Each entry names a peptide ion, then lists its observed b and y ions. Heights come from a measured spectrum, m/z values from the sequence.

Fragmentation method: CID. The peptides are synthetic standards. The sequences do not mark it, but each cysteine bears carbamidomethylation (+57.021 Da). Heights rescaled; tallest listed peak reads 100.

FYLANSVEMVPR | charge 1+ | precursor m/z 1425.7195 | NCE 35
1278.651	14% <y(11)>;
1154.555	10% <b(10)>;
1115.588	37% <y(10)>;
1055.487	15% <b(9)>;
1002.504	30% <y(9)>;
931.467	23% <y(8)>;
924.446	7% <b(8)>;
817.424	36% <y(7)>;
795.404	6% <b(7)>;
730.392	24% <y(6)>;
696.335	13% <b(6)>;
631.323	22% <y(5)>;
609.303	4% <b(5)>;
502.281	100% <y(4)>;
495.260	2% <b(4)>;
424.223	4% <b(3)>

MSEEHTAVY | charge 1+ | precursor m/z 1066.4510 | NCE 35
885.377	100% <b(8)>;
786.309	32% <b(7)>;
719.336	2% <y(6)>;
715.272	15% <b(6)>;
614.224	7% <b(5)>;
590.293	4% <y(5)>

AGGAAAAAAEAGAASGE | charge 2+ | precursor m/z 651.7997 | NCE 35
1155.539	5% <b(16)>;
1098.517	27% <b(15)>;
1046.475	7% <y(13)>;
1011.485	51% <b(14)>;
975.438	5% <y(12)>;
940.448	29% <b(13)>;
904.401	22% <y(11)>;
869.411	7% <b(12)>;
833.364	34% <y(10)>;
812.390	54% <b(11)>;
762.326	56% <y(9)>;
741.353	100% <b(10)>;
691.289	54% <y(8)>;
612.310	51% <b(9)>;
562.247	68% <y(7)>;
541.273	56% <b(8)>;
491.210	32% <y(6)>;
470.236	24% <b(7)>;
434.188	10% <y(5)>;
399.199	15% <b(6)>;
363.151	29% <y(4)>;
328.162	5% <b(5)>;
292.114	24% <y(3)>;
205.082	5% <y(2)>